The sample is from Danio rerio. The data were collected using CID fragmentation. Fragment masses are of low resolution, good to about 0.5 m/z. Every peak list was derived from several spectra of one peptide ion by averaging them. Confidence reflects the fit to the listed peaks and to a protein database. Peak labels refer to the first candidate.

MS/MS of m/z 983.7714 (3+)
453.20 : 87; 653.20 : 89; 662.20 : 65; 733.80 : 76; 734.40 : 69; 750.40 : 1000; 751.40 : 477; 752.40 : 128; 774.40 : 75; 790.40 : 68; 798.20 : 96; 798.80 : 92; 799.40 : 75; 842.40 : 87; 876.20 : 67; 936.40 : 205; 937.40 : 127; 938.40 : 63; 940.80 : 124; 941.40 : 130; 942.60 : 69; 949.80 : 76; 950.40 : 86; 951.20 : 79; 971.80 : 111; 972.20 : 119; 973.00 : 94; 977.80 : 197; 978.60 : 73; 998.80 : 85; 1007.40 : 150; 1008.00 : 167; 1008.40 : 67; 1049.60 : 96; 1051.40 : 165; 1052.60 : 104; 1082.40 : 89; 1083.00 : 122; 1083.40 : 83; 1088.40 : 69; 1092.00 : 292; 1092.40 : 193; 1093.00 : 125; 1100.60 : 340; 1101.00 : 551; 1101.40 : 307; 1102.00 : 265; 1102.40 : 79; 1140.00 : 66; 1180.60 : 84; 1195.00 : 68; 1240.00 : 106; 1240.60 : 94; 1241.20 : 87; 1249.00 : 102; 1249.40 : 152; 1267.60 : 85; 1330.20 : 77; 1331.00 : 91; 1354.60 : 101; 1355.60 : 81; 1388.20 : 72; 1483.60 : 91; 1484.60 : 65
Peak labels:
- 453.20: y3
- 653.20: y5
- 750.40: y6
- 936.40: y7
- 1051.40: y8
- 1180.60: y9
- 1267.60: y10
- 1354.60: y11
- 1483.60: y12
- 1195.00: y20++
- 774.40: b6
- 1049.60: b8
- 798.20: b13++
- 949.80: b16++
- 1007.40: b17++
- 1100.60: b18++
- 1249.00: b21++
- 1331.00: b22++
- 1388.20: b23++
- 1140.00: b19-H2O++
- 1240.00: b21-H2O++
- 977.80: precursor-H2O+++
- 751.40: y6 iso1
- 937.40: y7 iso1
- 1052.60: y8 iso1
- 1355.60: y11 iso1
- 1484.60: y12 iso1
Top hit: LYERPDFQGQTMESSEDWPSLYDR
P(correct): 99%
Runners-up: n/a
Molecular formula: C129H185N33O45S | Calculated mass: 2948.2923 Da | Bond coverage: 14 of 23 | Order not shown by the fragments: L1-R4, P5-D6, F7-Q8, G9-M12, S20-L21